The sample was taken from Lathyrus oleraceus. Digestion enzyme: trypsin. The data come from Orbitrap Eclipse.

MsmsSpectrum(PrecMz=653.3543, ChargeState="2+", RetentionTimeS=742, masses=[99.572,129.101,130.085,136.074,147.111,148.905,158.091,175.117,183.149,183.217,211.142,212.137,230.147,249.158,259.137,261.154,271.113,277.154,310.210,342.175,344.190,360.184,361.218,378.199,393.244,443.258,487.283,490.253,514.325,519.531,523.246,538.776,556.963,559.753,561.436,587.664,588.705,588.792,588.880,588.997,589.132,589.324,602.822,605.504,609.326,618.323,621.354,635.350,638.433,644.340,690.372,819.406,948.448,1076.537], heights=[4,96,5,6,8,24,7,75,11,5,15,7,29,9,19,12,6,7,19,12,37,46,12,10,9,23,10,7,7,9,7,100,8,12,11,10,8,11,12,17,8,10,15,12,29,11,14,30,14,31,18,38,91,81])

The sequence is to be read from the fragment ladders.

The precursor m/z of 653.3543 at charge 2+ translates to a neutral mass of 1304.694 Da.

y ladder, starting at 19.018 for water plus a proton, read from the C-terminus:
y1 175.117: +156.099 = R
y3 361.218: +186.101 = possibly S + V
y4 490.253: +129.035 = E
y5 589.324: +99.071 = V
y6 690.372: +101.048 = T
y7 819.406: +129.034 = E
y8 948.448: +129.042 = E
y9 1076.537: +128.089 = K
Taking the last y ion from MH+ leaves 229.16 = residues not identified by this step

b ions, from the N-terminus, starting at a proton (1.007):
b2 230.147: +229.140 = possibly K + T
b4 487.283: +257.136 = possibly A + W, or E + K, or R + T

Combined: <229.140>KEETVE<186.101>R. These steps give only the mass of each gap.

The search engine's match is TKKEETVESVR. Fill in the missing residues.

229.140: TK, 229.143 by calculation
186.101: SV, 186.100 by calculation
Calculated mass 1304.694 Da; observed 1304.694 Da.

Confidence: 99%
What each peak is: y1-NH3 at 158.091; y1 at 175.117; b2-H2O at 212.137; b2 at 230.147; y3-NH3 at 344.190; y3 at 361.218; b4 at 487.283; y4 at 490.253; y9++ at 538.776; y5 at 589.324; y10++ at 602.822; p-H2O++ at 644.340; y6 at 690.372; y7 at 819.406; y8 at 948.448; y9 at 1076.537